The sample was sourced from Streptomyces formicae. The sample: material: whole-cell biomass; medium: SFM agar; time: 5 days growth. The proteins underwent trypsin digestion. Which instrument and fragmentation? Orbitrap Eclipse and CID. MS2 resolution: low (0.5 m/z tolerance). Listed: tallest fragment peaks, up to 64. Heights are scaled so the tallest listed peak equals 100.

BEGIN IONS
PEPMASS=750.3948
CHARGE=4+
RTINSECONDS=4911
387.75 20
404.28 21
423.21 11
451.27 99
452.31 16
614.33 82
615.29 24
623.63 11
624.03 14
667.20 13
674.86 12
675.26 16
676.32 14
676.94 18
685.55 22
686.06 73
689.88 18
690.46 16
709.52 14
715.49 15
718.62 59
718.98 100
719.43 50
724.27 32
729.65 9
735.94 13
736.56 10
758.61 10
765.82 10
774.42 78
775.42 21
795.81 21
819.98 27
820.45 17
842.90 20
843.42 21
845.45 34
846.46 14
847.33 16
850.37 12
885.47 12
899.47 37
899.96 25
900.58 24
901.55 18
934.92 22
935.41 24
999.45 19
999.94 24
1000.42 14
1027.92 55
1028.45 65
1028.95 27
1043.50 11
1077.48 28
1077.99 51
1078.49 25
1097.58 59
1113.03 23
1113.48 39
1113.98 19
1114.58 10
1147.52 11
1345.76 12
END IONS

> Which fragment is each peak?
y1 451.27
y2 614.33
y3 774.42
y3^2 387.75
y4 845.45
y4^2 423.21
y16^3 715.49
b4 758.61
b12^2 842.90
b13^2 899.47
b14^2 935.41
b15^2 999.94
b16^2 1028.45
b17^2 1077.99
b18^2 1113.48
y1+i 452.31
y2+i 615.29
y3+i 775.42
y4+i 846.46

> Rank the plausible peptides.
(tmtpro)-QLPDPSVDRDAWLAEGVAC(cam)YK(tmtpro)
Estimated confidence: confident

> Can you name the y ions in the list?
y1, y2, y3, y4 and y16.